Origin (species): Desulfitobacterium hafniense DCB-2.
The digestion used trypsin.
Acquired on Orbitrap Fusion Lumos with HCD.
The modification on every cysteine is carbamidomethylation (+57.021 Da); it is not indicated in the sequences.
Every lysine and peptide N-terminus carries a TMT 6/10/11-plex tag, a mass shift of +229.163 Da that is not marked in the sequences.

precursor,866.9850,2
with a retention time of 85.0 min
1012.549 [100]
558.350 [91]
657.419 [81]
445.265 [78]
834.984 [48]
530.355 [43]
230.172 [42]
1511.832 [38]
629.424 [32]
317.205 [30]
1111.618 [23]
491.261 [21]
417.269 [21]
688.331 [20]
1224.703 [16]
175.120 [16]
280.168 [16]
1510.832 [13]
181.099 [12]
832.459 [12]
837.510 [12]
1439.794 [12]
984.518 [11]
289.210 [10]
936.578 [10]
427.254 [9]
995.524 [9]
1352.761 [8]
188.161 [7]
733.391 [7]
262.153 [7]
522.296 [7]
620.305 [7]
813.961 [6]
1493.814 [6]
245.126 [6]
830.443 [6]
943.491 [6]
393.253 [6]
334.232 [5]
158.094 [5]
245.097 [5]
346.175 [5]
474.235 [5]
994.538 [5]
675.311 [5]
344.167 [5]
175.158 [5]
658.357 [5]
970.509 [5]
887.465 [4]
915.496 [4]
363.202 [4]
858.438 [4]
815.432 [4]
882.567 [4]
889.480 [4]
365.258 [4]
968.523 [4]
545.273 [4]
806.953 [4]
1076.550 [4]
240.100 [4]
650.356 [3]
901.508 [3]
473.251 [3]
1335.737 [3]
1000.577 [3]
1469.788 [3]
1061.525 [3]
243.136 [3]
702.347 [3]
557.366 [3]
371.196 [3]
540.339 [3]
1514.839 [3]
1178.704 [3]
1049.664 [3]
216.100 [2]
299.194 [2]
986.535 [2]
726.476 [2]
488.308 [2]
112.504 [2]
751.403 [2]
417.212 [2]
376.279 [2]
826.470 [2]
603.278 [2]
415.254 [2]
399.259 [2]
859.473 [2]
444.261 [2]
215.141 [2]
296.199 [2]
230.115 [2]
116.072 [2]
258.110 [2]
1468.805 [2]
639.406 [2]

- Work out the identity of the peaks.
  * 175.120 = y1
* 262.153 = y2
* 363.202 = y3
* 491.261 = y4
* 620.305 = y5
* 733.391 = y6
* 832.459 = y7
* 1076.550 = y9
* 317.205 = b1
* 445.265 = b2
* 558.350 = b3
* 657.419 = b4
* 901.508 = b6
* 1000.577 = b7
* 158.094 = y1-NH3
* 245.126 = y2-NH3
* 346.175 = y3-NH3
* 473.251 = y4-H2O
* 474.235 = y4-NH3
* 603.278 = y5-NH3
* 815.432 = y7-NH3
* 915.496 = y8-CH4SO
* 1012.549 = y9-CH4SO
* 1111.618 = y10-CH4SO
* 427.254 = b2-H2O
* 540.339 = b3-H2O
* 639.406 = b4-H2O
* 837.510 = b6-CH4SO
* 936.578 = b7-CH4SO
* 1049.664 = b8-CH4SO
* 1178.704 = b9-CH4SO
* 1224.703 = b9-H2O
* 1352.761 = b10-H2O
* 289.210 = a1
* 417.269 = a2
* 530.355 = a3
* 629.424 = a4
* 834.984 = precursor-CH4SO 2+
* 215.141 = internal IE-CO
* 230.115 = internal QT
* 240.100 = internal EQ-H2O
* 243.136 = internal IE
* 245.097 = internal PM[Oxidation]
* 258.110 = internal EQ
* 344.167 = internal VPM[Oxidation]
* 371.196 = internal IEQ
* 230.172 = intact tag

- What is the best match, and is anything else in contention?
  SQLVPM[Oxidation]VIEQTSR
Probability correct: 0.99

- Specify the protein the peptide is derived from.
  ATP-dependent Clp protease proteolytic subunit 1 (clpP1, Q250C6), residues 2 to 14.

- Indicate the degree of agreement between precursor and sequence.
  Calculated m/z: 866.9769; error: +9.4 ppm.

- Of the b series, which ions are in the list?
  b1, b2, b3, b4, b6 and b7.